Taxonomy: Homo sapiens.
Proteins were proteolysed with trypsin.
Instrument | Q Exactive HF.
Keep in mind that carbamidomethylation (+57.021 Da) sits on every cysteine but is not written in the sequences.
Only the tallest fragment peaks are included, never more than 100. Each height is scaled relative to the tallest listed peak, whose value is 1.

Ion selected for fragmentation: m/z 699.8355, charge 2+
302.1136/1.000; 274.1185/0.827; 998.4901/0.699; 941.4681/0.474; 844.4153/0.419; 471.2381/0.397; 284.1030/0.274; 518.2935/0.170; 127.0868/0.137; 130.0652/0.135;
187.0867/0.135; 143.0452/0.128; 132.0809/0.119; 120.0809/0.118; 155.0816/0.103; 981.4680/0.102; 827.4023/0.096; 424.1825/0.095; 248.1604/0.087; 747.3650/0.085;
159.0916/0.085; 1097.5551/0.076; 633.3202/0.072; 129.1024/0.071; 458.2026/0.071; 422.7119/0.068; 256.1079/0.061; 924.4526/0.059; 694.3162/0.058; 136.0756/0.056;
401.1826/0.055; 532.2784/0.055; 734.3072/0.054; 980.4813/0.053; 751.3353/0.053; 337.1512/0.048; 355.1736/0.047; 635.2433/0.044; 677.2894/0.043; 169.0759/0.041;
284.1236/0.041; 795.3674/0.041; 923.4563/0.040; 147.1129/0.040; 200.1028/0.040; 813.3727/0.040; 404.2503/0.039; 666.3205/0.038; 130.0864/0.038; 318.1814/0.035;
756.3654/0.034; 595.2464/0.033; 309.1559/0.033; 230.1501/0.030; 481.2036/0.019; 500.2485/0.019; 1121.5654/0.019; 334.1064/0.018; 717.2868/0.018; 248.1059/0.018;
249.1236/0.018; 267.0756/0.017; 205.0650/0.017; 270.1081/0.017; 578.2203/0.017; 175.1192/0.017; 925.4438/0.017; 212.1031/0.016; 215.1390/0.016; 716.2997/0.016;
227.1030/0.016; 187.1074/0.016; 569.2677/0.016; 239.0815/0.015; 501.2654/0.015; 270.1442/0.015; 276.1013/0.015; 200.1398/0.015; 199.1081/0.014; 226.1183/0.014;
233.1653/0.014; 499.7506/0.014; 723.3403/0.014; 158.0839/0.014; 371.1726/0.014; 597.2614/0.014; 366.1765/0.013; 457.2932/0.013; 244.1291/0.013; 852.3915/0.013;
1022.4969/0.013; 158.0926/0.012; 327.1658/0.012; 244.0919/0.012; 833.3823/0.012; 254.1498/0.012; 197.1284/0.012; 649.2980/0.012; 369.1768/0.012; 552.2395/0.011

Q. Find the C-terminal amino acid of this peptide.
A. K, lysine.

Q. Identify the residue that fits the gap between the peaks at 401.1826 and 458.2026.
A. The match is glycine (G): gap 57.0200, residue mass 57.0215.

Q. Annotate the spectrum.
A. 127.09 = int GP-CO, 129.10 = y1-H2O+, 130.09 = y1-NH3+, 147.11 = y1+, 155.08 = int GP, 159.09 = Imm-W, 212.10 = int PN, 230.15 = y2-H2O+, 248.16 = y2+, 254.15 = int VGP, 274.12 = a2+, 284.10 = b2-H2O+, 302.11 = b2+, 309.16 = int PPN, 366.18 = int GPPN, 401.18 = b3+, 404.25 = y4+, 422.71 = y8++, 424.18 = int PPND, 458.20 = b4+, 471.24 = y9++, 499.75 = y10++, 501.27 = y5-NH3+, 518.29 = y5+, 595.25 = int PPNDNG, 597.26 = int PNDNGV, 633.32 = y6+, 747.37 = y7+, 844.42 = y8+, 923.46 = y9-H2O+, 941.47 = y9+, 980.48 = y10-H2O+, 981.47 = y10-NH3+, 998.49 = y10+, 1097.56 = y11+

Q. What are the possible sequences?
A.
1. DWVGPPNDNGVTK: high